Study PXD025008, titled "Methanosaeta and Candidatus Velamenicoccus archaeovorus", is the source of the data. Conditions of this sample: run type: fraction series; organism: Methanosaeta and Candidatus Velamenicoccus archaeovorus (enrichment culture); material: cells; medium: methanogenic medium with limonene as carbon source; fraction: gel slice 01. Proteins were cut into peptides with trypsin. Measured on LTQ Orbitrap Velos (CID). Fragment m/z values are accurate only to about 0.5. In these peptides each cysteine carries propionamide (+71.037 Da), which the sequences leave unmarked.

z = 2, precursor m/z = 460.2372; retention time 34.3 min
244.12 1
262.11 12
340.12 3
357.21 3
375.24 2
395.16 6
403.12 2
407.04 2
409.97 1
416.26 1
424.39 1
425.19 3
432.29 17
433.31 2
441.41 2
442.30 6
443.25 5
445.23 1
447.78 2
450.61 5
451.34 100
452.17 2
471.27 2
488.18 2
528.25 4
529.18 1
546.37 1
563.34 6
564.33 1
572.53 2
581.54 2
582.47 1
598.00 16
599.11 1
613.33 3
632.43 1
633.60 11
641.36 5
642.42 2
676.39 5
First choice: QDLMGISR - 0.99
Molecular formula: C37H66N12O13S
Monoisotopic mass: 918.4593 Da
Precursor error: +0.6 ppm
Matched intensity: 65%
Bonds covered: 4 of 7
Annotated peaks:
262.11 y2
340.12 b3-NH3
432.29 y4
433.31 y4 M+1
451.34 precursor-H2O++
528.25 b5-NH3
529.18 b5-NH3 M+1
563.34 y5
564.33 y5 M+1
641.36 b6-NH3
642.42 b6-NH3 M+1
676.39 y6